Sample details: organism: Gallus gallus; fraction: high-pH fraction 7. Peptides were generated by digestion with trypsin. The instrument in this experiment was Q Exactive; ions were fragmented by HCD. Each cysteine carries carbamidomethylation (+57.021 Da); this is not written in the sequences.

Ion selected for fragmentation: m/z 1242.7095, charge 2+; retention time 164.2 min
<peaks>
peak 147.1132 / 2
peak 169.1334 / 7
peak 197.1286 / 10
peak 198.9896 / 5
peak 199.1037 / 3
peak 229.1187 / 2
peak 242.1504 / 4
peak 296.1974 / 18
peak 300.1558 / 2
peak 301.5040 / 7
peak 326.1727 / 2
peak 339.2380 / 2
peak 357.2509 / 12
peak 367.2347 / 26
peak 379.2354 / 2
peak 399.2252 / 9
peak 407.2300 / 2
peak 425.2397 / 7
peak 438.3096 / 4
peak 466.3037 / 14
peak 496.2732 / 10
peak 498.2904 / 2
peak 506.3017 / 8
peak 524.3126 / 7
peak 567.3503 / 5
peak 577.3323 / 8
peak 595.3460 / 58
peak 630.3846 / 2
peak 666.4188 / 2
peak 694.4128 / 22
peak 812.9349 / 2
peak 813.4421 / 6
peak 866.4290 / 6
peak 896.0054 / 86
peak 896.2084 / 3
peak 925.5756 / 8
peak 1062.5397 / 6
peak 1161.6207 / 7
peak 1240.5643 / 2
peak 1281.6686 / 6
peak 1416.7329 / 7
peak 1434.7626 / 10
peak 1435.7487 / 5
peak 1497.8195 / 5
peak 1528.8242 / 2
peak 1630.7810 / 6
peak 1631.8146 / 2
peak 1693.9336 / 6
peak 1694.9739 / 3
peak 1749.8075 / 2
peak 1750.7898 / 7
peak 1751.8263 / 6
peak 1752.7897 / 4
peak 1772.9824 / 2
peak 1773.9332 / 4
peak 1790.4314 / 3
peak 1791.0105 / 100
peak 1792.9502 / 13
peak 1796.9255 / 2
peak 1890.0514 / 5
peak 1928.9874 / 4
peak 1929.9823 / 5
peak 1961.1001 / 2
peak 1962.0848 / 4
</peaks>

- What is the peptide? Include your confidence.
  EVPVVAVPPVGTQQSAPVVSSVPIK
Probability correct: 99%

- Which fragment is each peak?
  {"147.1132": "y1", "169.1334": "internal-VP-CO", "197.1286": "internal-VP", "229.1187": "b2", "296.1974": "internal-VPV", "326.1727": "b3", "339.2380": "y3-H2O", "357.2509": "y3", "367.2347": "internal-PVVA", "407.2300": "b4-H2O", "425.2397": "b4", "438.3096": "y4-H2O", "466.3037": "internal-PVVAV", "506.3017": "b5-H2O", "524.3126": "b5", "567.3503": "a6", "577.3323": "b6-H2O", "595.3460": "b6", "630.3846": "y6", "666.4188": "a7", "694.4128": "b7", "896.0054": "y18(2+)", "925.5756": "y9", "1497.8195": "y15", "1693.9336": "y17", "1772.9824": "y18-H2O", "1791.0105": "y18", "1890.0514": "y19", "1961.1001": "y20"}

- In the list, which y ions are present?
  y1, y3, y6, y9, y15, y17, y18, y19 and y20.

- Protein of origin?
  Ribosome binding protein 1 (RRBP1, A0A8V0Z8S8, Gallus gallus), residues 174 to 198; number of other genes with the same peptide: 1.

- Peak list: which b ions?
  b2, b3, b4, b5, b6 and b7.